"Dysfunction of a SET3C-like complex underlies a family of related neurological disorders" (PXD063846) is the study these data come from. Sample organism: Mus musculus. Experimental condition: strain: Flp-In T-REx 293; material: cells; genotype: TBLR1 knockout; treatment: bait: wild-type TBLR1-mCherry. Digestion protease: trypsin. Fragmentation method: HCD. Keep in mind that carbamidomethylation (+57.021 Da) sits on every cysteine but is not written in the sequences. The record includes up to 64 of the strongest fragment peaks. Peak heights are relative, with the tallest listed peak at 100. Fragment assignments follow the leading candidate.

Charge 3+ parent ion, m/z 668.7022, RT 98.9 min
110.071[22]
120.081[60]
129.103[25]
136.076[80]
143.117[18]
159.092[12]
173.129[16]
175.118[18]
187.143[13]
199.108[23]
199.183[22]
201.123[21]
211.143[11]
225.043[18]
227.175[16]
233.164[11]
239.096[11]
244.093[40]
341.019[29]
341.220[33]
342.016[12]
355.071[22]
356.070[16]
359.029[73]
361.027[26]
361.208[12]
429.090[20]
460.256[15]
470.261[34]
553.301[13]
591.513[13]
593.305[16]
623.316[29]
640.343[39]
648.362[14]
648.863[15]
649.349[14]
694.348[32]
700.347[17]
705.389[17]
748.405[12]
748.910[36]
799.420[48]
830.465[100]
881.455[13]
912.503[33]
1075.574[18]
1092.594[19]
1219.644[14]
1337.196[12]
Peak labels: nothing assigned
Candidate peptides: unknown
Observed mass: 2003.085 Da